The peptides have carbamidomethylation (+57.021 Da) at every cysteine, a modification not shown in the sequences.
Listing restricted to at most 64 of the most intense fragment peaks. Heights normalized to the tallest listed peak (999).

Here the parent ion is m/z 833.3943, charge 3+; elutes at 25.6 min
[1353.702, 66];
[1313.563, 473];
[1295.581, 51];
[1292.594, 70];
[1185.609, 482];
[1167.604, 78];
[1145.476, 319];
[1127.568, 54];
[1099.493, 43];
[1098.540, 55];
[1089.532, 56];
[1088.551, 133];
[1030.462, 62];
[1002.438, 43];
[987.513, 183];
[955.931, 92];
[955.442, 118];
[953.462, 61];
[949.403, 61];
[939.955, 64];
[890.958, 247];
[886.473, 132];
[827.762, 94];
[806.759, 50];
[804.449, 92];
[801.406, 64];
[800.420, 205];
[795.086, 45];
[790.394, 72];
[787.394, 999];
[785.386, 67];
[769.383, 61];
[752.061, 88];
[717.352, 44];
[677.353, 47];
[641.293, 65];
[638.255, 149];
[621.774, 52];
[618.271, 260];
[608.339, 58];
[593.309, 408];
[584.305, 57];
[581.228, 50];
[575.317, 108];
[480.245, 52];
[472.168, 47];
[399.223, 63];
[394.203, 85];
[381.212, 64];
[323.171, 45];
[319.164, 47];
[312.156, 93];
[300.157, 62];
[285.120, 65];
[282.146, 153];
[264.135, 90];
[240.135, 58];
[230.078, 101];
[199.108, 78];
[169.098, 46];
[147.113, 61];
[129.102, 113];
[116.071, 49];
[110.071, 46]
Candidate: GGDMSEEKPVDPAPTTVPDGENKK
Match confidence: 90%
Modifications: none | Elemental formula: C104H168N28O41S | Calculated mass: 2497.1642 Da | Mass error: -1.3 ppm | Intensity explained: 62% | Backbone bonds with an ion: 11 of 23 | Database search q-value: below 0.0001 | Measured neutral mass: 2497.161 Da
Assignments: y7 787.394; y11 1185.609; b13 1313.563; y11^2+ 593.309; b11 1145.476; y9 987.513; internal PTT-H2O 282.146; y10 1088.551; y8 886.473; y1-H2O 129.102; y5 575.317; b3 230.078; internal PVD 312.156; y7^2+ 394.203; y11-H2O 1167.604; internal PT 199.108; y13 1353.702; internal PDGENK 641.293; internal PTTV 399.223; b10 1030.462; internal PTT 300.157; y7-H2O 769.383; y1 147.113; y11-H2O^2+ 584.305; internal PVDPA 480.245; b12^2+ 621.774; b13-H2O 1295.581; y13^2+ 677.353; internal PA 169.098

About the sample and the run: Organisms in this study: Homo sapiens and Mus musculus. Experimental condition: strain: C57BL/6; material: cerebellum; genotype: Sacs knockout; extract: whole tissue lysate (8 M urea); method: Orbitrap Exploris 480. Proteolysis was carried out with trypsin. The peptide ions were fragmented by HCD.